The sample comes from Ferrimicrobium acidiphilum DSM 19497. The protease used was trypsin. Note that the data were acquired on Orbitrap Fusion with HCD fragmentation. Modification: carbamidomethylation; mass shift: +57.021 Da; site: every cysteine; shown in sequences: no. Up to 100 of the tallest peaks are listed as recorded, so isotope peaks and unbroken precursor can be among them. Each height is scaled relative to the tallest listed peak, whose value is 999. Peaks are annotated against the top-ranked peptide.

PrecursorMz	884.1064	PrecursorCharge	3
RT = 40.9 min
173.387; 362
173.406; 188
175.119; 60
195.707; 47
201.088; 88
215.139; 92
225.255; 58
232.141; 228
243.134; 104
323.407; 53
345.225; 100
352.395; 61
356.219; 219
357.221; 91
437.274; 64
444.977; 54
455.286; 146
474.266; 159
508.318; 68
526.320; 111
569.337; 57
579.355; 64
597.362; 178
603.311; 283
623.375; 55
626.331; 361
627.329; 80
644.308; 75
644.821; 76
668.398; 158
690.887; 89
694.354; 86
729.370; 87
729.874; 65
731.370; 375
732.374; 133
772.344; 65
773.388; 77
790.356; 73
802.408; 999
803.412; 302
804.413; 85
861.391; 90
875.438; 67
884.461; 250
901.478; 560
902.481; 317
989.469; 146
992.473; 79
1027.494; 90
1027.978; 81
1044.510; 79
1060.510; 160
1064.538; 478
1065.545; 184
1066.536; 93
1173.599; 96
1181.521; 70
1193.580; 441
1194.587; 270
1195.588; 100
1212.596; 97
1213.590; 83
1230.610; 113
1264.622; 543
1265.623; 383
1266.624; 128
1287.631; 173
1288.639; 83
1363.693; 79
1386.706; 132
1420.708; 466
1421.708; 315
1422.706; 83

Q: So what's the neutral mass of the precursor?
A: The value is 2649.297 Da, the product of (m/z − 1.00728) and 3.

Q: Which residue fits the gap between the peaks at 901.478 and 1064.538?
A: The difference is 163.060, which corresponds to tyrosine (Y), residue mass 163.063.

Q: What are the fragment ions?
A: y1 = 175.119 | y2 = 232.141 | y3 = 345.225 | y4 = 474.266 | y5 = 603.311 | y6 = 731.370 | y7 = 802.408 | y8 = 901.478 | y9 = 1064.538 | y10 = 1193.580 | y11 = 1264.622 | y12 = 1363.693 | y13 = 1420.708 | b2 = 243.134 | b3 = 356.219 | b4 = 455.286 | b5 = 526.320 | b6 = 597.362 | b7 = 668.398 | b11 = 1044.510 | b13 = 1230.610 | b14 = 1287.631 | b15 = 1386.706 | b4-H2O = 437.274 | b5-H2O = 508.318 | b6-H2O = 579.355 | b13-H2O = 1212.596 | a2 = 215.139 | AE internal = 201.088 | b3 isotope = 357.221 | y6 isotope = 732.374 | y7 isotope = 803.412 | y7 2nd isotope = 804.413 | y8 isotope = 902.481 | y9 isotope = 1065.545 | y10 isotope = 1194.587 | y10 2nd isotope = 1195.588 | b13-H2O isotope = 1213.590 | y11 isotope = 1265.623 | y11 2nd isotope = 1266.624 | b14 isotope = 1288.639 | y13 isotope = 1421.708 | y13 2nd isotope = 1422.706

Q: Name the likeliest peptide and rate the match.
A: EILVAAAGDGM(+15.99)SVGVAEYVAQEELGR (0.99)